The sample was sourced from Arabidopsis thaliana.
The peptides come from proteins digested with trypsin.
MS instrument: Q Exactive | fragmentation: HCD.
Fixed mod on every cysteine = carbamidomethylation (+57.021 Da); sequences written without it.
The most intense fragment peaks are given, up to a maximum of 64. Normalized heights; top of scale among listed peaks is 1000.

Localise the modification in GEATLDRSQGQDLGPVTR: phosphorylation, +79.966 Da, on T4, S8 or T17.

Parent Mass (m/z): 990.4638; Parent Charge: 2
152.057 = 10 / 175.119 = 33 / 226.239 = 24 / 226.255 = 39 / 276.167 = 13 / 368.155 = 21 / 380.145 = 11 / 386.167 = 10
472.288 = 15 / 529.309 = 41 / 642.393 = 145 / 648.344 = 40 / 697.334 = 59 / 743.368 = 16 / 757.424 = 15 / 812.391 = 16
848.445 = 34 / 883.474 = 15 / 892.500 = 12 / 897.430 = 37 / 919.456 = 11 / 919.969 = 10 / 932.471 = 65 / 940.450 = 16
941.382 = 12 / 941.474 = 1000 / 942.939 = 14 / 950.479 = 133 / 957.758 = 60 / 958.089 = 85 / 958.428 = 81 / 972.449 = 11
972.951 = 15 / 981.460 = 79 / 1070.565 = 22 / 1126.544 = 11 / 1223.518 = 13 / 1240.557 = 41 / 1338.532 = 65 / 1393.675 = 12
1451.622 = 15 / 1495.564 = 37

Position of the modification: S8. Written out: GEATLDRS[+79.9663]QGQDLGPVTR. Agreement with y12^2+ at 697.334 and b7 at 743.368 is found for S8 but not for T4. The evidence from y5 at 529.309, y6 at 642.393 and b12 at 1338.532 fits S8 and not T17.

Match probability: 0.99
Assigned peaks: 175.119 -> y1; 276.167 -> y2; 472.288 -> y4; 529.309 -> y5; 642.393 -> y6; 757.424 -> y7; 1070.565 -> y10; 697.334 -> y12^2+; 897.430 -> y16^2+; 743.368 -> b7; 1223.518 -> b11; 1338.532 -> b12; 1451.622 -> b13; 648.344 -> y12-H3PO4^2+; 848.445 -> y16-H3PO4^2+; 812.391 -> b8-H3PO4; 940.450 -> b9-H3PO4; 1240.557 -> b12-H3PO4; 941.474 -> prec-H3PO4^2+; 981.460 -> prec-H2O^2+